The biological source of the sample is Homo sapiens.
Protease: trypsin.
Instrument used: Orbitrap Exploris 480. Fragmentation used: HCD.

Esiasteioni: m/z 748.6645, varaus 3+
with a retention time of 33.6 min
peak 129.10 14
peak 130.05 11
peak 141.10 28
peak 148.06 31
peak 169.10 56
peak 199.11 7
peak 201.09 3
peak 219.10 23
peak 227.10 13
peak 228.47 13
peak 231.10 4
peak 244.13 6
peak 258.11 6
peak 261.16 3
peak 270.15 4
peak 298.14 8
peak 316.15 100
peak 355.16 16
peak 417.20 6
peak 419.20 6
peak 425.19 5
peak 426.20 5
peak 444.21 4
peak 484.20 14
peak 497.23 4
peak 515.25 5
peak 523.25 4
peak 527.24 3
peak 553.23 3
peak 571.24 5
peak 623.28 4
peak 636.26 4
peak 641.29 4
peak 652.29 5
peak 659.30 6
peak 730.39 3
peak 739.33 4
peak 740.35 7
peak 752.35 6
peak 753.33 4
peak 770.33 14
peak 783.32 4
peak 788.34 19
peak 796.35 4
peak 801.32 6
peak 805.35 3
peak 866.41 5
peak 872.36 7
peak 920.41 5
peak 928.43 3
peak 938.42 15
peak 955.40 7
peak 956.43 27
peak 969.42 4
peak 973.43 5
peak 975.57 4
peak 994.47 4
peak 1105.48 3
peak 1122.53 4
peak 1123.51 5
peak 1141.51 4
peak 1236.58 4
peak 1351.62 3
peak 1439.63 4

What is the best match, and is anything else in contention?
{"EGKEAGSEPAPEQESTEATPAE": "99%"}

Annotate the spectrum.
316.15 is y3 | 169.10 is PA internal | 148.06 is y1 | 141.10 is PA-28 internal | 956.43 is b10 | 219.10 is y2 | 788.34 is b8 | 355.16 is PEQ internal | 938.42 is b10-18 | 484.20 is PEQE internal | 770.33 is b8-18 | 227.10 is EP internal | 130.05 is y1-18 | 298.14 is b3-17 | 199.11 is TP internal | 417.20 is y4 | 659.30 is b7 | 258.11 is EQ internal | 426.20 is b4-18 | 652.29 is PAPEQE internal | 515.25 is b5 | 641.29 is b7-18 | 444.21 is b4 | 231.10 is TE internal | 270.15 is ATP internal | 523.25 is PAPEQ internal | 1439.63 is b14 | 497.23 is b5-18 | 201.09 is y2-18 | 805.35 is y8 | 928.43 is a10 | 527.24 is b11^2

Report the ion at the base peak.
The annotation at m/z 316.15 is y3, which stands for the last 3 residues (PAE), charge 1+.

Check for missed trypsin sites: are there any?
The missed-cleavage count is 1, with no cut after K3.

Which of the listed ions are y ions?
y1, y2, y3, y4 and y8.